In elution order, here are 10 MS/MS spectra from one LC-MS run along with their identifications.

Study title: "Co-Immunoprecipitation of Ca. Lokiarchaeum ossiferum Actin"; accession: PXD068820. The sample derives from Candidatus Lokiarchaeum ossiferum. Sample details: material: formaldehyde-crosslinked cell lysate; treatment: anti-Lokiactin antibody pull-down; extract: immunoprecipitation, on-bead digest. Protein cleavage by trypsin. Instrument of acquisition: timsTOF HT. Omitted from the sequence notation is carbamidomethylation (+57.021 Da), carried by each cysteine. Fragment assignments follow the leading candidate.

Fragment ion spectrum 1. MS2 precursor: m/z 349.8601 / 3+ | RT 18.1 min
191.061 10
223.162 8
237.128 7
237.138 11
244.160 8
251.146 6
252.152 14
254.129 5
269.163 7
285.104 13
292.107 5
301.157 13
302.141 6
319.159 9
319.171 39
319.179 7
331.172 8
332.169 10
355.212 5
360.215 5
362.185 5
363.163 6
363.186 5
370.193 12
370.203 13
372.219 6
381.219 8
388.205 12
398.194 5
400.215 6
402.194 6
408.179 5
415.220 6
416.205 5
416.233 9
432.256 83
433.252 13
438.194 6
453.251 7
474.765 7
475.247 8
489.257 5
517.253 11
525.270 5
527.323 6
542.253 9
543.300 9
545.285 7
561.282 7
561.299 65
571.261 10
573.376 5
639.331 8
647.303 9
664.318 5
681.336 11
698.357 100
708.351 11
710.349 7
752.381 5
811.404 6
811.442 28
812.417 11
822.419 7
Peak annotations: 319.171 [y3], 432.256 [y4], 561.299 [y5], 698.357 [y6], 811.442 [y7], 681.336 [y6-NH3], 517.253 [HLHE internal]
Peptide call: VHLHEIGSR (confident)

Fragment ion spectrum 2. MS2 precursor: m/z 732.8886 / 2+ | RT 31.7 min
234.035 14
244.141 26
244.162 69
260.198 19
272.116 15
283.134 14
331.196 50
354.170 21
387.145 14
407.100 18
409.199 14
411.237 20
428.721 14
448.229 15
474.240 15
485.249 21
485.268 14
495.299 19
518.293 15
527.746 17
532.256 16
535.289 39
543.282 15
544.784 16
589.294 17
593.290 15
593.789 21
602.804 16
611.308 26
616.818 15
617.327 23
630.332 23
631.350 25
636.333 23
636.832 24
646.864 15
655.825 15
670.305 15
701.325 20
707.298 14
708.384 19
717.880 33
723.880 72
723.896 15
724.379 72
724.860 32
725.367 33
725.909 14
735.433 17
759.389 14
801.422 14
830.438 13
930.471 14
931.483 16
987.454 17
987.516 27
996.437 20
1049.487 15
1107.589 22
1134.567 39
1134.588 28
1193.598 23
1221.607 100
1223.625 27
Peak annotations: 244.162 [y2], 331.196 [y3], 535.289 [y5], 636.333 [y6], 244.141 [b2], 630.332 [b5], 930.471 [b8], 987.516 [b9], 1134.567 [b10], 1221.607 [b11], 611.308 [b11++], 485.249 [b9-H2O++], 602.804 [b11-NH3++], 1193.598 [a11], 723.880 [precursor-H2O++], 724.379 [precursor-NH3++]
Peptide call: SRLICQATGFSPK (confident)

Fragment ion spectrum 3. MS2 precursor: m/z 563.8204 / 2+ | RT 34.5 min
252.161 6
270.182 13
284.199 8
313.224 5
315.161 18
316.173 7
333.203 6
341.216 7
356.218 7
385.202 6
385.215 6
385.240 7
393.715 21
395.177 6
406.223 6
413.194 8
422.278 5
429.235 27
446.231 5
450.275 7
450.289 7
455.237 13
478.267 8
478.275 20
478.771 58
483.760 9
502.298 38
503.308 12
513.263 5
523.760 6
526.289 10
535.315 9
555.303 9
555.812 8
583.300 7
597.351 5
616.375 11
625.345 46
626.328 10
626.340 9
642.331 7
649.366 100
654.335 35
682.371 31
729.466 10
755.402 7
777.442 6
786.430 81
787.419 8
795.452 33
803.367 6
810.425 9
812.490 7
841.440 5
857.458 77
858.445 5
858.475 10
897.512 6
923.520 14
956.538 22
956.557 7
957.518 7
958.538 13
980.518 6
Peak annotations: 502.298 [y5], 649.366 [y6], 786.430 [y7], 393.715 [y7++], 857.458 [y8], 429.235 [y8++], 956.538 [y9], 478.771 [y9++], 535.315 [y10++], 270.182 [b3], 341.216 [b4], 478.275 [b5], 625.345 [b6], 682.371 [b7], 795.452 [b8], 923.520 [b9], 980.518 [b10], 315.161 [y3-NH3], 385.202 [y7-NH3++], 777.442 [b8-H2O], 313.224 [a4], 597.351 [a6], 555.303 [precursor-NH3++], 284.199 [IVA internal], 413.194 [AHFG internal], 455.237 [VAHF internal]
Peptide call: GIVAHFGLQGK (confident)

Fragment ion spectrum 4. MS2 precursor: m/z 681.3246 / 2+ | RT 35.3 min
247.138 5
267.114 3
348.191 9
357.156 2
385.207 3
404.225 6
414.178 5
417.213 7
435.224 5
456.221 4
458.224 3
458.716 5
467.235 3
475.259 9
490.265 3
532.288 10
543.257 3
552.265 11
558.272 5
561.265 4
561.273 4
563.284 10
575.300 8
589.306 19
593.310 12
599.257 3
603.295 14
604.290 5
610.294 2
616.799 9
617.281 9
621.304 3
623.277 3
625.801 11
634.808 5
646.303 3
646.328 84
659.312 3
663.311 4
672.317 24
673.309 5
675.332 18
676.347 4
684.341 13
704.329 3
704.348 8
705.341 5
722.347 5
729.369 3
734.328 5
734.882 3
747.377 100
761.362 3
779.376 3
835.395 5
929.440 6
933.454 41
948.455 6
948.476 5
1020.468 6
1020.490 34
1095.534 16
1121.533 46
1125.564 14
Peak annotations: 490.265 [y4], 734.328 [y6], 948.455 [y8], 1095.534 [y9], 616.799 [y10++], 267.114 [b2], 414.178 [b3], 610.294 [b5-H2O], 672.317 [precursor-H2O++]
Peptide call: EHFTLDEDLSR (probable)

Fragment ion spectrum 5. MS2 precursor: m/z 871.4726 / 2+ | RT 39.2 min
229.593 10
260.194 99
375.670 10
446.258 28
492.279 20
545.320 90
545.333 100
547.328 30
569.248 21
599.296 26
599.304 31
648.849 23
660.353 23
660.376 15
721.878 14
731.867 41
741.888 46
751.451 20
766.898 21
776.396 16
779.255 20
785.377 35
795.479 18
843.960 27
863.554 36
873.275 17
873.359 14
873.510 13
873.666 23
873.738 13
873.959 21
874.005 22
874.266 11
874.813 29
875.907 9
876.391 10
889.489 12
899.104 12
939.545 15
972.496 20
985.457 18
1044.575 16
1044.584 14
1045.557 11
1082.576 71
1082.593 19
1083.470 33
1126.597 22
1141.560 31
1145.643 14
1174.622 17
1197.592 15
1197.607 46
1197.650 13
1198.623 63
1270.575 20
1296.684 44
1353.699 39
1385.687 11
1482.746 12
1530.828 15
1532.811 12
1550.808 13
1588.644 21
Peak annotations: 260.194 [y2], 446.258 [y4], 545.333 [y5], 660.353 [y6], 1044.575 [y9], 1082.576 [b9], 1197.607 [b10], 599.304 [b10++], 1296.684 [b11], 648.849 [b11++], 1353.699 [b12], 1482.746 [b13], 741.888 [b13++]
Peptide call: IVQEVERIDDVGELK (probable)

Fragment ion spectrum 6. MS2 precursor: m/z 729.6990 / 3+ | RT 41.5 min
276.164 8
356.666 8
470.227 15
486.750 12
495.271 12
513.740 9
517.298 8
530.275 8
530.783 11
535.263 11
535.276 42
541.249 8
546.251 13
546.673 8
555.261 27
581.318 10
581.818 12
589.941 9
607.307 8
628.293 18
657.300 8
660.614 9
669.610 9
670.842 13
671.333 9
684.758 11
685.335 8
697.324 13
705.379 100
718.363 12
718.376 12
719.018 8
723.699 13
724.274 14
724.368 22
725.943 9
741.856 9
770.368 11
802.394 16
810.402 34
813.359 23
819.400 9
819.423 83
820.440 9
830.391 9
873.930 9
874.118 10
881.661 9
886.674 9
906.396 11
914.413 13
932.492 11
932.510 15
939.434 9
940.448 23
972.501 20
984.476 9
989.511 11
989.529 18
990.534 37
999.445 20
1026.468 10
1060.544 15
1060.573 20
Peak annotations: 535.276 [y5], 705.379 [y7], 819.423 [y8], 932.510 [y9], 989.529 [y10], 495.271 [y10++], 1060.573 [y11], 530.783 [y11++], 581.318 [y12++], 697.324 [b5], 810.402 [b6], 939.434 [b7], 470.227 [b7++], 1026.468 [b8], 513.740 [b8++], 628.293 [b11++], 741.856 [b13++], 770.368 [b14++], 802.394 [y8-NH3], 972.501 [y10-NH3], 486.750 [y10-NH3++], 555.261 [b9-H2O++], 723.699 [precursor-H2O+++], 581.818 [y12++ M+1]
Peptide call: FKEEYLESTAGLNGISTEAK (confident)

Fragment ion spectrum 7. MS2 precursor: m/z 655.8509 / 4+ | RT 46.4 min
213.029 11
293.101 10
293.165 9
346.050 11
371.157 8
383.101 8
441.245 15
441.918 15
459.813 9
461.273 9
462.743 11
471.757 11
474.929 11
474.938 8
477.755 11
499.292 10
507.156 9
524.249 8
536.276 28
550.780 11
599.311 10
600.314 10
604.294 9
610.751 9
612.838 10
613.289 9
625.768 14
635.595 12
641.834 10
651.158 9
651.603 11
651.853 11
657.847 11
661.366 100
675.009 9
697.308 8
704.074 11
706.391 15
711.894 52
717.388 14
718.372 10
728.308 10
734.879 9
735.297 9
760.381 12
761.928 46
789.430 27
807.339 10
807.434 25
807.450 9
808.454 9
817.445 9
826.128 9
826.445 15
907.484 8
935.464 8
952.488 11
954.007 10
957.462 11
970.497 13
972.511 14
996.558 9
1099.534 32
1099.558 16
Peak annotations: 996.558 [y8], 612.838 [y10++], 661.366 [y11++], 441.245 [y11+++], 711.894 [y12++], 474.929 [y12+++], 907.484 [y15++], 706.391 [b6], 807.434 [b7], 970.497 [b8], 1099.534 [b9], 461.273 [y7-H2O++], 817.445 [y14-NH3++], 789.430 [b7-H2O], 952.488 [b8-H2O], 651.603 [precursor-NH3++++], 604.294 [PITYE internal], 651.853 [precursor-NH3++++ M+1]
Peptide call: FGYKPITYEVTPVEGVHEIWKK (probable)

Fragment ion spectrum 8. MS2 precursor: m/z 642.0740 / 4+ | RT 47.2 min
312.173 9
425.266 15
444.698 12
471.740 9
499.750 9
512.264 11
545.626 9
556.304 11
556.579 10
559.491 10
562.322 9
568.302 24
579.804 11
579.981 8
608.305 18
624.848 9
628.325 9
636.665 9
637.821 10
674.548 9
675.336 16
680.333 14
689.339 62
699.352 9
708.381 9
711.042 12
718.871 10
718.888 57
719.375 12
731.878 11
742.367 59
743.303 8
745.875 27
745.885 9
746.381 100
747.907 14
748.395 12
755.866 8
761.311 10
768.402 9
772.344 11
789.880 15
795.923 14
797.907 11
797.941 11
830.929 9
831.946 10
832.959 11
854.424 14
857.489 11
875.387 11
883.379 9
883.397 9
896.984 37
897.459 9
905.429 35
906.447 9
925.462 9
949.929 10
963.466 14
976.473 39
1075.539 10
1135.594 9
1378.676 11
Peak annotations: 312.173 [y2], 425.266 [y3], 556.304 [y4], 742.367 [y6], 905.429 [y7], 976.473 [y8], 1075.539 [y9], 689.339 [b12++], 745.875 [b13++], 830.929 [b15++], 444.698 [y7-NH3++], 680.333 [b12-H2O++], 637.821 [precursor-NH3++++]
Peptide call: KDELIREGTDGYIVAYGEMLHR (probable)

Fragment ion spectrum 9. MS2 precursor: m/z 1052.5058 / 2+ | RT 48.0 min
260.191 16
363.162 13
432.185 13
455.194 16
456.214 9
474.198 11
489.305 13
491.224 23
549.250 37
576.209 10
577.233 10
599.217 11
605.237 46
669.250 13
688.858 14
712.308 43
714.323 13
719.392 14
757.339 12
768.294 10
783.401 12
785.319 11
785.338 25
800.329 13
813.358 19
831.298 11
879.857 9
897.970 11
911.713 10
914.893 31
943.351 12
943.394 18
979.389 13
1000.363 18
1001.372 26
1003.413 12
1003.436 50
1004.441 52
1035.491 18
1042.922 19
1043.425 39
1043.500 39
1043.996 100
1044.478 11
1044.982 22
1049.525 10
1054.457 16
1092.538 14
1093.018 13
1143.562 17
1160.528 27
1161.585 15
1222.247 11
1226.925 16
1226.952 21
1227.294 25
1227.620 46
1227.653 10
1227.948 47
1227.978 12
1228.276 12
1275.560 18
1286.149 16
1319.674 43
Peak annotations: 489.305 [y4], 719.392 [y6], 1161.585 [y10], 1319.674 [y12], 363.162 [b3], 491.224 [b4], 785.338 [b6], 943.394 [b8], 474.198 [b4-NH3], 605.237 [b5-NH3], 768.294 [b6-NH3], 1043.500 [precursor-H2O++], 1043.996 [precursor-NH3++]
Peptide call: QYAQMYGTAEEITEQTIK (probable)

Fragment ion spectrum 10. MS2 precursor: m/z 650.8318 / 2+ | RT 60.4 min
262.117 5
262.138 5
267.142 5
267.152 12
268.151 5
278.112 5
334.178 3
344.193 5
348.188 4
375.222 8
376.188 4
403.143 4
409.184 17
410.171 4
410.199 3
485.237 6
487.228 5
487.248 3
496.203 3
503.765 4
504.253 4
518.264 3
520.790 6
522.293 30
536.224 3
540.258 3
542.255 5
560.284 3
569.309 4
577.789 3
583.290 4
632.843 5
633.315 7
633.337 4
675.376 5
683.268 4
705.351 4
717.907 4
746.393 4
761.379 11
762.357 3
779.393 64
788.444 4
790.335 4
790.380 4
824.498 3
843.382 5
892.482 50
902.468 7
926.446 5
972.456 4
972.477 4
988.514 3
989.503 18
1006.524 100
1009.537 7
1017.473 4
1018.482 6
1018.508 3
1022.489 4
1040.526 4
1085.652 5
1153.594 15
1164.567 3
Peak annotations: 262.138 [y2], 375.222 [y3], 522.293 [y4], 779.393 [y6], 892.482 [y7], 1006.524 [y8], 503.765 [y8++], 1153.594 [y9], 409.184 [b3], 926.446 [b7], 761.379 [y6-H2O], 988.514 [y8-H2O], 989.503 [y8-NH3], 504.253 [b4-H2O], 633.315 [b5-H2O], 762.357 [b6-NH3], 1022.489 [b8-NH3], 267.152 [a2], 262.117 [FN internal], 376.188 [FID internal], 485.237 [NLEQ internal], 518.264 [LEQF internal]
Peptide call: FFNLEQFIDK (confident)